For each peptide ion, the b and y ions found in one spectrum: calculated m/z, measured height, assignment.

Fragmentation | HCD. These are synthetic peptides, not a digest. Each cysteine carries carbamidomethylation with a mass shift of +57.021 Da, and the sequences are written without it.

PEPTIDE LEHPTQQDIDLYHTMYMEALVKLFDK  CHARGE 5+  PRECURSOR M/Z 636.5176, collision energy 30
[147.1128]=28.0 [y1]
[243.1339]=10.0 [b2]
[262.1397]=18.0 [y2]
[325.6972]=6.0 [y5++]
[353.6796]=31.0 [b6++]
[375.2314]=10.0 [y6++]
[380.1928]=73.0 [b3]
[409.2082]=30.0 [y3]
[417.7089]=11.0 [b7++]
[431.7735]=12.0 [y7++]
[467.2920]=22.0 [y8++]
[475.2223]=23.0 [b8++]
[477.2456]=1.0 [b4]
[522.2922]=35.0 [y4]
[531.8134]=8.0 [y9++]
[575.9616]=17.0 [y14+++]
[578.2933]=32.0 [b5]
[589.2778]=1.0 [b10++]
[597.3336]=9.0 [y10++]
[630.3160]=22.0 [y15+++]
[650.3872]=46.0 [y5]
[668.0107]=16.0 [y16+++]
[678.8652]=10.0 [y11++]
[706.3519]=100.0 [b6]
[744.0477]=23.0 [y18+++]
[744.3855]=36.0 [y12++]
[749.4556]=49.0 [y6]
[782.3901]=25.0 [y19+++]
[794.9093]=23.0 [y13++]
[834.4105]=9.0 [b7]
[846.4048]=2.0 [b14++]
[862.5397]=29.0 [y7]
[933.5768]=24.0 [y8]
[944.9705]=15.0 [y15++]
[949.4374]=35.0 [b8]
[993.4567]=5.0 [b16++]
[1001.5125]=6.0 [y16++]
[1059.0259]=12.0 [y17++]
[1062.6194]=22.0 [y9]
[1193.6599]=10.0 [y10]
[1356.7231]=6.0 [y11]
[1487.7637]=2.0 [y12]

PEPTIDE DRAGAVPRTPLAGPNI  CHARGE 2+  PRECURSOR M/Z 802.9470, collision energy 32
[246.1448]=1.0 [y2]
[272.1353]=8.0 [b2]
[343.1976]=9.0 [y3]
[400.2191]=6.0 [y4]
[462.7541]=1.0 [b9++]
[471.2562]=3.0 [y5]
[567.8226]=2.0 [b11++]
[570.2994]=10.0 [b6]
[603.3411]=5.0 [b12++]
[631.8518]=3.0 [b13++]
[680.3782]=4.0 [b14++]
[681.3930]=5.0 [y7]
[737.3997]=8.0 [b15++]
[745.4335]=100.0 [y15++]
[782.4407]=4.0 [y8]
[823.4533]=2.0 [b8]
[1035.5946]=12.0 [y10]
[1262.6964]=3.0 [b13]
[1333.7587]=6.0 [y14]

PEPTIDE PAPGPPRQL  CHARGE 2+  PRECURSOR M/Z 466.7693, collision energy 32
[132.1019]=5.0 [y1]
[169.0972]=27.0 [b2]
[305.6872]=48.0 [y5++]
[323.1714]=1.0 [b4]
[334.1979]=3.0 [y6++]
[382.7243]=93.0 [y7++]
[416.2616]=1.0 [y3]
[418.2429]=4.0 [y8++]
[513.3143]=18.0 [y4]
[610.3671]=36.0 [y5]
[667.3886]=62.0 [y6]
[764.4413]=100.0 [y7]
[835.4785]=10.0 [y8]

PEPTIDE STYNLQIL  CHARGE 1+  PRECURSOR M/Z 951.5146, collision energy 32
[132.1019]=14.0 [y1]
[189.0870]=13.0 [b2]
[245.1860]=7.0 [y2]
[352.1503]=13.0 [b3]
[373.2445]=11.0 [y3]
[466.1932]=60.0 [b4]
[579.2773]=100.0 [b5]
[707.3359]=15.0 [b6]
[820.4199]=10.0 [b7]

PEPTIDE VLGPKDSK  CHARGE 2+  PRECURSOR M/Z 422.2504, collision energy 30
[147.1128]=15.0 [y1]
[213.1598]=18.0 [b2]
[234.1448]=66.0 [y2]
[270.1812]=4.0 [b3]
[287.6634]=5.0 [y5++]
[316.1741]=14.0 [y6++]
[349.1718]=8.0 [y3]
[372.7162]=26.0 [y7++]
[477.2667]=4.0 [y4]
[495.3289]=2.0 [b5]
[574.3195]=15.0 [y5]
[610.3559]=32.0 [b6]
[631.3409]=100.0 [y6]
[697.3879]=2.0 [b7]
[744.4250]=27.0 [y7]

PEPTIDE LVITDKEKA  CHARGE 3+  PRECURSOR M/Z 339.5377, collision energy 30
[213.1598]=27.0 [b2]
[218.1499]=20.0 [y2]
[238.1474]=1.0 [y4++]
[295.6609]=3.0 [y5++]
[346.1847]=24.0 [y6++]
[347.1925]=15.0 [y3]
[402.7267]=21.0 [y7++]
[452.2609]=1.0 [y8++]
[475.2875]=26.0 [y4]
[590.3144]=25.0 [y5]
[691.3621]=100.0 [y6]
[804.4462]=11.0 [y7]

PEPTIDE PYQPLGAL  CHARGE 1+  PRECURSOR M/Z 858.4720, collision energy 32
[132.1019]=3.0 [y1]
[203.1390]=2.0 [y2]
[260.1605]=5.0 [y3]
[261.1234]=36.0 [b2]
[373.2445]=6.0 [y4]
[389.1819]=67.0 [b3]
[470.2973]=100.0 [y5]
[486.2347]=12.0 [b4]
[598.3559]=6.0 [y6]
[599.3188]=9.0 [b5]
[656.3402]=6.0 [b6]
[727.3774]=9.0 [b7]

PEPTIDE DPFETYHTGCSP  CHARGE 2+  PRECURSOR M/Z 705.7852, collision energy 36
[116.0706]=100.0 [y1]
[203.1026]=47.0 [y2]
[213.0870]=61.0 [b2]
[360.1554]=36.0 [b3]
[363.1333]=5.0 [y3]
[489.1980]=14.0 [b4]
[521.2025]=4.0 [y5]
[524.7222]=2.0 [b9++]
[590.2457]=7.0 [b5]
[658.2614]=23.0 [y6]
[753.3090]=4.0 [b6]
[821.3246]=12.0 [y7]
[890.3679]=8.0 [b7]
[922.3723]=11.0 [y8]
[991.4156]=3.0 [b8]
[1048.4370]=3.0 [b9]
[1051.4149]=10.0 [y9]
[1198.4834]=9.0 [y10]
[1208.4677]=3.0 [b10]

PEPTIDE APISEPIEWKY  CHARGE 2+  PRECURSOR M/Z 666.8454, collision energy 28
[169.0972]=75.0 [b2]
[182.0812]=8.0 [y1]
[282.1812]=30.0 [b3]
[310.1761]=44.0 [y2]
[369.2133]=18.0 [b4]
[418.2211]=3.0 [y6++]
[496.2554]=36.0 [y3]
[498.2558]=39.0 [b5]
[526.2584]=17.0 [y8++]
[576.3084]=1.0 [b10++]
[582.8004]=3.0 [y9++]
[595.3086]=2.0 [b6]
[625.2980]=18.0 [y4]
[631.3268]=100.0 [y10++]
[708.3926]=9.0 [b7]
[738.3821]=4.0 [y5]
[835.4349]=95.0 [y6]
[837.4352]=23.0 [b8]
[964.4775]=17.0 [y7]
[1023.5146]=18.0 [b9]
[1051.5095]=97.0 [y8]
[1151.6095]=2.0 [b10]
[1164.5935]=42.0 [y9]
[1261.6464]=3.0 [y10]

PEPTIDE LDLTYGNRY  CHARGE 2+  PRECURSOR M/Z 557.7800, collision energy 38
[182.0812]=4.0 [y1]
[229.1183]=52.0 [b2]
[336.6586]=2.0 [y5++]
[338.1823]=3.0 [y2]
[342.2024]=6.0 [b3]
[443.2500]=3.0 [b4]
[452.2252]=6.0 [y3]
[509.2467]=85.0 [y4]
[672.3100]=100.0 [y5]
[773.3577]=88.0 [y6]
[886.4418]=40.0 [y7]
[1001.4687]=31.0 [y8]

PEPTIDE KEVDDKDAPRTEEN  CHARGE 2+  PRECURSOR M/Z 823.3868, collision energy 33
[133.0608]=5.3 [y1]
[258.1448]=10.5 [b2]
[357.2133]=31.6 [b3]
[472.2402]=42.1 [b4]
[587.2672]=36.8 [b5]
[587.7704]=10.5 [y10++]
[692.8388]=21.1 [b12++]
[694.8181]=26.3 [y12++]
[715.3621]=21.1 [b6]
[745.3475]=52.6 [y6]
[757.3601]=26.3 [b13++]
[759.3394]=26.3 [y13++]
[816.3846]=100.0 [y7]
[830.3890]=31.6 [b7]
[901.4261]=10.5 [b8]
[931.4116]=47.4 [y8]
[1059.5065]=31.6 [y9]
[1174.5334]=26.3 [y10]
[1289.5604]=26.3 [y11]

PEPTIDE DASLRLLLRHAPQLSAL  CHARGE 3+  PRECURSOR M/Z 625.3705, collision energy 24
[132.1019]=49.0 [y1]
[203.1390]=51.0 [y2]
[290.1711]=16.3 [y3]
[403.2551]=6.1 [y4]
[519.8246]=2.0 [b9++]
[588.3540]=10.2 [b10++]
[609.8695]=4.1 [y11++]
[623.8726]=55.1 [b11++]
[628.3665]=14.3 [y6]
[672.3989]=4.1 [b12++]
[736.4282]=71.4 [b13++]
[792.9703]=73.5 [b14++]
[836.4863]=83.7 [b15++]
[872.0048]=100.0 [b16++]

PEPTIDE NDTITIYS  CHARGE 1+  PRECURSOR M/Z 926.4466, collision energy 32
[230.0771]=85.7 [b2]
[269.1132]=33.3 [y2]
[331.1248]=100.0 [b3]
[444.2089]=22.2 [b4]
[545.2566]=38.1 [b5]
[658.3406]=9.5 [b6]